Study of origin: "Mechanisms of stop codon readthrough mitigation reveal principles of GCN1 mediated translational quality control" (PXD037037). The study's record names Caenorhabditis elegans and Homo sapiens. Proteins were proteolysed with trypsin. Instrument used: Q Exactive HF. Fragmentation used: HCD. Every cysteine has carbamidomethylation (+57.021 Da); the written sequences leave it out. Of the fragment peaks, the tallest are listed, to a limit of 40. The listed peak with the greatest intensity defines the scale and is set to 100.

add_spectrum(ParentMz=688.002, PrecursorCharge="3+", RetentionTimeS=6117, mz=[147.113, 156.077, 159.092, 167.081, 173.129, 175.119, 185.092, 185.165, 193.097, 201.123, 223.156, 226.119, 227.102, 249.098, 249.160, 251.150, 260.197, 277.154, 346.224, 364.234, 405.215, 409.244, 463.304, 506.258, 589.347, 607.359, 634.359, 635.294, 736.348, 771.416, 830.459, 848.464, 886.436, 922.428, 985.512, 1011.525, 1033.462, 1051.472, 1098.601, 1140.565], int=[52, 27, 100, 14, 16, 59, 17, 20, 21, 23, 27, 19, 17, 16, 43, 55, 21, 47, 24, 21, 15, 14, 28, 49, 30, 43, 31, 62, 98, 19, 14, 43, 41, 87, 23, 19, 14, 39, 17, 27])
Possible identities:
1. HLLVGSPSGYEWTETTER - secure, 99%
Molecular formula: C91H136N24O31
Explained intensity: 65%
Bonds covered: 12 of 17
Organism: Caenorhabditis elegans
Neutral mass: 2060.984 Da
Order taken from the database: H1-L2, G5-S6, P7-G9, T16-E17
Fragment assignments: {"y1": 175.119, "y3": 405.215, "y4": 506.258, "y5": 635.294, "y6": 736.348, "y7": 922.428, "y8": 1051.472, "b2": 251.150, "b3": 364.234, "b4": 463.304, "b6": 607.359, "b9": 848.464, "b10": 1011.525, "b11": 1140.565, "y8-H2O": 1033.462, "b3-H2O": 346.224, "b6-H2O": 589.347, "b9-H2O": 830.459, "a2": 223.156, "internal SP-H2O": 167.081, "internal SP": 185.092, "immonium W": 159.092}